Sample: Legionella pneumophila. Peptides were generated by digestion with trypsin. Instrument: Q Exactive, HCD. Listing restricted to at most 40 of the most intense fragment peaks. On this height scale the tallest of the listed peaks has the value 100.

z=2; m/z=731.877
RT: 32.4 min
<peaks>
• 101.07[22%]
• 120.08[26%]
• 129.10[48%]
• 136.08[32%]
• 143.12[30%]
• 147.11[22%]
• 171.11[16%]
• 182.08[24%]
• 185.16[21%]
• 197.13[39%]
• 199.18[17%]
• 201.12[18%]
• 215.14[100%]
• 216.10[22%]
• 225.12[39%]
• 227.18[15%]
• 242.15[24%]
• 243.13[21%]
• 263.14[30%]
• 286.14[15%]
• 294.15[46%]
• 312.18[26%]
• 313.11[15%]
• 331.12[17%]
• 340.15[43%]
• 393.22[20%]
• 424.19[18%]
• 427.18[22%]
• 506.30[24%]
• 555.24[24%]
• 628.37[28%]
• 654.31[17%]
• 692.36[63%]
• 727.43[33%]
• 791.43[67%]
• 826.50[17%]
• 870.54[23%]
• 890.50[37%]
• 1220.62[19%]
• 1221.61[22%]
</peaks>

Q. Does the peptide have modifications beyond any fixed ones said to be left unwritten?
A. Yes. Modification(s): oxidation on M12.

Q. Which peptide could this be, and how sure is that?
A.
  EIDSQVVGELVM(+15.99)K	almost certain

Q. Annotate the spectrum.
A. 147.11 y1; 294.15 y2; 393.22 y3; 506.30 y4; 692.36 y6; 791.43 y7; 890.50 y8; 1220.62 y11; 243.13 b2; 129.10 y1-H2O; 628.37 y6-CH4SO; 727.43 y7-CH4SO; 826.50 y8-CH4SO; 225.12 b2-H2O; 340.15 b3-H2O; 427.18 b4-H2O; 555.24 b5-H2O; 654.31 b6-H2O; 215.14 a2; 216.10 int SQ; 286.14 int VGE; 313.11 int DSQ-H2O; 331.12 int DSQ; 101.07 imm Q; 1221.61 y11 isotope